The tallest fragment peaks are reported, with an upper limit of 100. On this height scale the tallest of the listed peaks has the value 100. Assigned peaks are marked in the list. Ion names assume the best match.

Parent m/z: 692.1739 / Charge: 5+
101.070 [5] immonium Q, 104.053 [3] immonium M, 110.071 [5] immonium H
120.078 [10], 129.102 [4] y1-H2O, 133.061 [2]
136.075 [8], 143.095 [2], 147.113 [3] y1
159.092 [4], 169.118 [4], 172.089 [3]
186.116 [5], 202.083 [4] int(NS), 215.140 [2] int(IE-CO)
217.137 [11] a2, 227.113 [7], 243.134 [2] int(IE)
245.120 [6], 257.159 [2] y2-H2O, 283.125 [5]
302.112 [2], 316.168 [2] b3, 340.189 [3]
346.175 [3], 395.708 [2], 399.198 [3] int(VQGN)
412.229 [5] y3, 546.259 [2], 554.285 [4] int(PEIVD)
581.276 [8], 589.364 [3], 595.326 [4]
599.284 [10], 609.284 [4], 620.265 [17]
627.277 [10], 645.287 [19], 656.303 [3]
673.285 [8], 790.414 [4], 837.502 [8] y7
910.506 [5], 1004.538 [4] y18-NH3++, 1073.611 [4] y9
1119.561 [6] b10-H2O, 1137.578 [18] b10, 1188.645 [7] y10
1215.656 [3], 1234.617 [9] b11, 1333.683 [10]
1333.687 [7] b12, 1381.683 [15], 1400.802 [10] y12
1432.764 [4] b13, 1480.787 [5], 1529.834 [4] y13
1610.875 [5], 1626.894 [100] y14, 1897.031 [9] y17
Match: MLAQLIEHNSPVVQGNVPEIVDHVIQALHQK
Chance of being right: 0.90
Modifications: none; Formula: C153H250N44O45S; Theoretical neutral mass: 3455.8347 Da; Precursor error: -0.5 ppm; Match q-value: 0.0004

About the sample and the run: Proteins were subjected to digestion with trypsin.